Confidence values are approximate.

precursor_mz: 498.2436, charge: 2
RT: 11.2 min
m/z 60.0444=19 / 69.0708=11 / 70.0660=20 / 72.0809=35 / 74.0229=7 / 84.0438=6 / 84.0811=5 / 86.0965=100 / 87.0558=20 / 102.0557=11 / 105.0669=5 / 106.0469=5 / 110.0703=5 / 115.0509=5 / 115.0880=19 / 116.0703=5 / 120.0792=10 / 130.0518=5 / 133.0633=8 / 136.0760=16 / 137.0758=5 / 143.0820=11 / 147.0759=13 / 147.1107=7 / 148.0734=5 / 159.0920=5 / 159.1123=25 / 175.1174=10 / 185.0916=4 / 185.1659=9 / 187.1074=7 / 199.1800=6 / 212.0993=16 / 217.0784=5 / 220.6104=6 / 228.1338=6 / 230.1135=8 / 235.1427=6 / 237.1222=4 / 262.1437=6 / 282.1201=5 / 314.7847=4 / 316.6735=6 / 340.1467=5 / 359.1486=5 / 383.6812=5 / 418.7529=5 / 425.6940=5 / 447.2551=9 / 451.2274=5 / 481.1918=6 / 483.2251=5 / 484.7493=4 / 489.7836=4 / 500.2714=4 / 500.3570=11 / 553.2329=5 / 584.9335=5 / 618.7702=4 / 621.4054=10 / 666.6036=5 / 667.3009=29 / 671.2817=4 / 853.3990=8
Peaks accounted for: 175.12 is y1, 451.23 is y3, 667.30 is y5, 383.68 is y6++, 853.40 is y7, 143.08 is b2, 230.11 is b3, 282.12 is y4-NH3++, 212.10 is b3-H2O, 115.09 is a2, 60.04 is S immonium, 72.08 is V immonium, 84.04 is E-H2O immonium, 102.06 is E immonium, 120.08 is F immonium
Putative IDs: {"AASVSEEFR": 0.95}
Theoretical neutral mass: 994.4720 Da
Precursor mass error: +0.7 ppm
Matched intensity: 31%
Cleavages seen: 5 of 8

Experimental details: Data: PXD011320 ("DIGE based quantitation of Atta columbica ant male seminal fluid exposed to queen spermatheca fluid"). Digest: trypsin. Measured on 6550 iFunnel Q-TOF LC/MS.